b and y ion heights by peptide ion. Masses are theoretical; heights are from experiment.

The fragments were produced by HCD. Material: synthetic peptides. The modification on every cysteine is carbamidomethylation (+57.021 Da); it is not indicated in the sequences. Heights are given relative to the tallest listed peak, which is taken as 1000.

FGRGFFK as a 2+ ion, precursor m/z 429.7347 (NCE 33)
productMz:147.113; relInt:900; ann:y1
productMz:205.097; relInt:50; ann:b2
productMz:283.148; relInt:10; ann:b5^2
productMz:294.181; relInt:230; ann:y2
productMz:356.200; relInt:60; ann:y6^2
productMz:361.198; relInt:210; ann:b3
productMz:418.220; relInt:270; ann:b4
productMz:498.271; relInt:60; ann:y4
productMz:565.288; relInt:1000; ann:b5
productMz:654.372; relInt:30; ann:y5
productMz:711.394; relInt:310; ann:y6
productMz:712.357; relInt:630; ann:b6

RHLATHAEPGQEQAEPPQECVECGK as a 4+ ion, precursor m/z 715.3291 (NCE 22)
productMz:364.165; relInt:20; ann:y3
productMz:443.222; relInt:40; ann:b12^3
productMz:458.741; relInt:20; ann:b8^2
productMz:485.908; relInt:90; ann:b13^3
productMz:493.208; relInt:20; ann:y4
productMz:509.587; relInt:160; ann:b14^3
productMz:552.601; relInt:70; ann:b15^3
productMz:553.734; relInt:20; ann:y9^2
productMz:584.952; relInt:10; ann:b16^3
productMz:599.807; relInt:60; ann:b11^2
productMz:602.260; relInt:1000; ann:y10^2
productMz:664.329; relInt:70; ann:b12^2
productMz:666.782; relInt:10; ann:y11^2
productMz:728.358; relInt:130; ann:b13^2
productMz:752.307; relInt:30; ann:y6
productMz:763.877; relInt:130; ann:b14^2
productMz:828.398; relInt:900; ann:b15^2
productMz:881.349; relInt:20; ann:y7
productMz:916.475; relInt:30; ann:b8
productMz:1009.408; relInt:10; ann:y8
productMz:1106.460; relInt:50; ann:y9
productMz:1203.513; relInt:200; ann:y10
productMz:1332.556; relInt:10; ann:y11

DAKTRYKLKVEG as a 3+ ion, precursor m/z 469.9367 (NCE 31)
productMz:187.071; relInt:847; ann:b2
productMz:205.082; relInt:115; ann:y2
productMz:286.661; relInt:38; ann:b5^2
productMz:304.150; relInt:77; ann:y3
productMz:488.782; relInt:77; ann:b8^2
productMz:496.798; relInt:38; ann:y8^2
productMz:547.322; relInt:847; ann:y9^2
productMz:552.830; relInt:192; ann:b9^2
productMz:602.364; relInt:346; ann:b10^2
productMz:611.369; relInt:1000; ann:y10^2
productMz:646.888; relInt:154; ann:y11^2

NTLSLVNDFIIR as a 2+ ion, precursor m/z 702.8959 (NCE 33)
productMz:175.119; relInt:150; ann:y1
productMz:216.098; relInt:470; ann:b2
productMz:288.203; relInt:80; ann:y2
productMz:329.182; relInt:150; ann:b3
productMz:401.287; relInt:50; ann:y3
productMz:416.214; relInt:90; ann:b4
productMz:529.298; relInt:20; ann:b5
productMz:548.355; relInt:250; ann:y4
productMz:628.366; relInt:20; ann:b6
productMz:663.382; relInt:80; ann:y5
productMz:777.425; relInt:540; ann:y6
productMz:876.494; relInt:640; ann:y7
productMz:989.578; relInt:340; ann:y8
productMz:1076.610; relInt:1000; ann:y9
productMz:1189.694; relInt:350; ann:y10

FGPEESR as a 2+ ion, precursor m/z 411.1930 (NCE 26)
productMz:175.119; relInt:40; ann:y1
productMz:205.097; relInt:100; ann:b2
productMz:262.151; relInt:70; ann:y2
productMz:309.148; relInt:1000; ann:y5^2
productMz:337.659; relInt:130; ann:y6^2
productMz:391.194; relInt:120; ann:y3
productMz:520.236; relInt:170; ann:y4
productMz:617.289; relInt:320; ann:y5
productMz:674.310; relInt:410; ann:y6

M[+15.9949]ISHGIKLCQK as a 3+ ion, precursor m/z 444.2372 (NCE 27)
productMz:147.113; relInt:80; ann:y1
productMz:261.127; relInt:60; ann:b2
productMz:274.647; relInt:40; ann:y4^2
productMz:275.171; relInt:30; ann:y2
productMz:338.694; relInt:90; ann:y5^2
productMz:348.159; relInt:10; ann:b3
productMz:395.236; relInt:10; ann:y6^2
productMz:423.747; relInt:110; ann:y7^2
productMz:435.202; relInt:150; ann:y3
productMz:492.276; relInt:220; ann:y8^2
productMz:535.792; relInt:1000; ann:y9^2
productMz:542.239; relInt:30; ann:b5
productMz:548.286; relInt:270; ann:y4
productMz:592.334; relInt:330; ann:y10^2
productMz:655.323; relInt:40; ann:b6
productMz:676.381; relInt:140; ann:y5
productMz:846.487; relInt:120; ann:y7

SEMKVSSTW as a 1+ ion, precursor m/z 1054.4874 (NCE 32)
productMz:205.097; relInt:30; ann:y1
productMz:217.082; relInt:440; ann:b2
productMz:306.145; relInt:50; ann:y2
productMz:348.122; relInt:220; ann:b3
productMz:476.217; relInt:240; ann:b4
productMz:575.286; relInt:1000; ann:b5
productMz:662.318; relInt:320; ann:b6
productMz:707.372; relInt:160; ann:y6
productMz:749.350; relInt:100; ann:b7
productMz:838.413; relInt:100; ann:y7
productMz:850.398; relInt:90; ann:b8

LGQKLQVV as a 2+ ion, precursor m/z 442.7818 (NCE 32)
productMz:118.086; relInt:870; ann:y1
productMz:171.113; relInt:400; ann:b2
productMz:217.155; relInt:410; ann:y2
productMz:299.171; relInt:240; ann:b3
productMz:334.708; relInt:170; ann:b6^2
productMz:345.213; relInt:90; ann:y3
productMz:384.242; relInt:40; ann:b7^2
productMz:427.266; relInt:460; ann:b4
productMz:540.350; relInt:360; ann:b5
productMz:586.392; relInt:200; ann:y5
productMz:668.409; relInt:1000; ann:b6
productMz:714.451; relInt:100; ann:y6
productMz:767.477; relInt:260; ann:b7
productMz:771.472; relInt:400; ann:y7

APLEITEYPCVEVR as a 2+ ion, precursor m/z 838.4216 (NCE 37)
productMz:169.097; relInt:560; ann:b2
productMz:175.119; relInt:260; ann:y1
productMz:274.187; relInt:410; ann:y2
productMz:282.181; relInt:280; ann:b3
productMz:403.230; relInt:80; ann:y3
productMz:411.224; relInt:660; ann:b4
productMz:502.298; relInt:60; ann:y4
productMz:524.308; relInt:70; ann:b5
productMz:625.356; relInt:20; ann:b6
productMz:662.329; relInt:60; ann:y5
productMz:754.398; relInt:20; ann:b7
productMz:759.382; relInt:820; ann:y6
productMz:922.445; relInt:650; ann:y7
productMz:1051.488; relInt:380; ann:y8
productMz:1152.535; relInt:1000; ann:y9
productMz:1265.620; relInt:460; ann:y10
productMz:1394.662; relInt:270; ann:y11
productMz:1507.746; relInt:120; ann:y12

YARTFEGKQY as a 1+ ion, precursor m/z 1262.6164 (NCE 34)
productMz:235.108; relInt:110; ann:b2
productMz:310.140; relInt:80; ann:y2
productMz:391.209; relInt:270; ann:b3
productMz:438.235; relInt:80; ann:y3
productMz:492.257; relInt:90; ann:b4
productMz:495.256; relInt:120; ann:y4
productMz:624.299; relInt:60; ann:y5
productMz:639.325; relInt:60; ann:b5
productMz:768.367; relInt:450; ann:b6
productMz:771.367; relInt:40; ann:y6
productMz:825.389; relInt:70; ann:b7
productMz:872.415; relInt:40; ann:y7
productMz:953.484; relInt:300; ann:b8
productMz:1028.516; relInt:50; ann:y8
productMz:1081.542; relInt:130; ann:b9
productMz:1099.553; relInt:1000; ann:y9

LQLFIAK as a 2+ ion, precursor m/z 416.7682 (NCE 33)
productMz:147.113; relInt:420; ann:y1
productMz:218.150; relInt:1000; ann:y2
productMz:239.655; relInt:10; ann:y4^2
productMz:242.150; relInt:770; ann:b2
productMz:331.234; relInt:570; ann:y3
productMz:355.234; relInt:100; ann:b3
productMz:478.302; relInt:490; ann:y4
productMz:502.302; relInt:70; ann:b4
productMz:591.386; relInt:900; ann:y5
productMz:719.445; relInt:340; ann:y6

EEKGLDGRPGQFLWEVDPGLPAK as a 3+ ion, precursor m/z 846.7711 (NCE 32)
productMz:147.113; relInt:130; ann:y1
productMz:218.150; relInt:70; ann:y2
productMz:259.092; relInt:60; ann:b2
productMz:315.203; relInt:830; ann:y3
productMz:428.287; relInt:60; ann:y4
productMz:444.209; relInt:40; ann:b4
productMz:582.361; relInt:1000; ann:y6
productMz:657.826; relInt:40; ann:b12^2
productMz:672.320; relInt:70; ann:b6
productMz:697.388; relInt:30; ann:y7
productMz:714.367; relInt:30; ann:b13^2
productMz:796.456; relInt:60; ann:y8
productMz:807.407; relInt:60; ann:b14^2
productMz:871.928; relInt:50; ann:b15^2
productMz:885.442; relInt:50; ann:b8
productMz:921.463; relInt:30; ann:b16^2
productMz:925.499; relInt:120; ann:y9
productMz:933.997; relInt:100; ann:y17^2
productMz:978.976; relInt:150; ann:b17^2
productMz:991.510; relInt:90; ann:y18^2
productMz:1048.052; relInt:60; ann:y19^2
productMz:1056.013; relInt:40; ann:b19^2
productMz:1076.563; relInt:260; ann:y20^2
productMz:1111.578; relInt:70; ann:y10
productMz:1140.610; relInt:40; ann:y21^2
productMz:1167.575; relInt:30; ann:b11
productMz:1196.600; relInt:40; ann:b22^2
productMz:1224.662; relInt:30; ann:y11
productMz:1427.728; relInt:40; ann:b13

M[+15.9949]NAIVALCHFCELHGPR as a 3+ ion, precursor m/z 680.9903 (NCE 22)
productMz:262.086; relInt:520; ann:b2
productMz:272.172; relInt:10; ann:y2
productMz:329.193; relInt:50; ann:y3
productMz:333.123; relInt:630; ann:b3
productMz:446.207; relInt:300; ann:b4
productMz:466.252; relInt:30; ann:y4
productMz:508.243; relInt:10; ann:y8^2
productMz:545.275; relInt:70; ann:b5
productMz:576.772; relInt:40; ann:y9^2
productMz:579.336; relInt:20; ann:y5
productMz:587.281; relInt:10; ann:b10^2
productMz:616.312; relInt:30; ann:b6
productMz:656.787; relInt:110; ann:y10^2
productMz:708.379; relInt:10; ann:y6
productMz:713.329; relInt:150; ann:y11^2
productMz:729.396; relInt:10; ann:b7
productMz:748.848; relInt:450; ann:y12^2
productMz:798.382; relInt:1000; ann:y13^2
productMz:854.924; relInt:710; ann:y14^2
productMz:868.409; relInt:20; ann:y7
productMz:890.443; relInt:370; ann:y15^2
productMz:947.464; relInt:80; ann:y16^2
productMz:1015.478; relInt:20; ann:y8

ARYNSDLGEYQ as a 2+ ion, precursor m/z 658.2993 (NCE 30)
productMz:147.076; relInt:970; ann:y1
productMz:228.146; relInt:30; ann:b2
productMz:310.140; relInt:850; ann:y2
productMz:354.159; relInt:10; ann:b6^2
productMz:410.701; relInt:10; ann:b7^2
productMz:439.212; relInt:30; ann:b8^2
productMz:496.204; relInt:30; ann:y4
productMz:503.733; relInt:30; ann:b9^2
productMz:505.252; relInt:40; ann:b4
productMz:592.284; relInt:30; ann:b5
productMz:609.288; relInt:20; ann:y5
productMz:707.311; relInt:320; ann:b6
productMz:820.395; relInt:210; ann:b7
productMz:877.416; relInt:190; ann:b8
productMz:1006.459; relInt:1000; ann:b9
productMz:1169.522; relInt:280; ann:b10